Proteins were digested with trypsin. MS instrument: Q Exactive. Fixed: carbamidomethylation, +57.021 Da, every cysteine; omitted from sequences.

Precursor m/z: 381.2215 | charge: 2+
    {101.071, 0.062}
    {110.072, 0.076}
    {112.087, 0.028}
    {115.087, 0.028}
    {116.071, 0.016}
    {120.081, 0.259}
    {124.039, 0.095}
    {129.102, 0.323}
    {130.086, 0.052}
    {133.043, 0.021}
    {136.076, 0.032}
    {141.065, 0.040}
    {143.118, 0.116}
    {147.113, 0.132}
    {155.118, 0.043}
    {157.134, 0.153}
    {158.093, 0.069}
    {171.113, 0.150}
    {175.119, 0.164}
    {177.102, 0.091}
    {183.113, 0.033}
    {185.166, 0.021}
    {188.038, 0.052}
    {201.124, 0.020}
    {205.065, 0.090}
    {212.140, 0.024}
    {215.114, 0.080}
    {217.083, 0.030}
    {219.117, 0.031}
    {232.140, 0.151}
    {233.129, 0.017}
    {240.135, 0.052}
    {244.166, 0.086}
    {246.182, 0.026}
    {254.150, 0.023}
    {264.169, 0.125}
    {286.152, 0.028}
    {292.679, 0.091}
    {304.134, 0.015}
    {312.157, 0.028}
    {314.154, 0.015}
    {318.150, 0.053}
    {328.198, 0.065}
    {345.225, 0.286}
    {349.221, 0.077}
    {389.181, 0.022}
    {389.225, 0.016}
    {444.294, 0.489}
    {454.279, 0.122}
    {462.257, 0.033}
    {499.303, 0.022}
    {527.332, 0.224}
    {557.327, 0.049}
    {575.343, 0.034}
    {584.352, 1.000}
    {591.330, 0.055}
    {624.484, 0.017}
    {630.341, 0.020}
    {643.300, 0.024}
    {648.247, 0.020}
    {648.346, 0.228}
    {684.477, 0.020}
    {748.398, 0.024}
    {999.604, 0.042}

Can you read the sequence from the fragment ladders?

Given a precursor m/z of 381.2215 and a charge of 2+, the neutral mass equals 760.428 Da.

y series | from C-terminus | start H2O + H+ (19.018):
y1 175.119: +156.101 = R
y2 232.140: +57.021 = G
y3 345.225: +113.085 = L/I
y4 444.294: +99.069 = V
y5 591.330: +147.036 = M(+15.99)
y6 648.346: +57.016 = G
Step from the final y ion to the whole peptide (MH+): 113.09 = L/I

We read the b series from the N-terminus, starting from a proton (1.007):
b2 171.113: +170.106 = a gap, perhaps A + V, or G + L/I
b3 318.150: +147.037 = M(+15.99)

It matches LGM[Oxidation]VLGR, which is 760.427 Da by calculation. The mass differences alone cannot distinguish L from I.

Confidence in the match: 99%
Annotated peaks:
- R-NH3 immonium, 112.087
- a2, 143.118
- y1-NH3, 158.093
- b2, 171.113
- y1, 175.119
- y2-NH3, 215.114
- y2, 232.140
- b3-CH4SO, 254.150
- int GM[Oxidation]V, 304.134
- b3, 318.150
- y3-NH3, 328.198
- y3, 345.225
- p-CH4SO 2+, 349.221
- y4, 444.294
- y5-CH4SO, 527.332
- y6-CH4SO, 584.352
- y5, 591.330
- y6, 648.346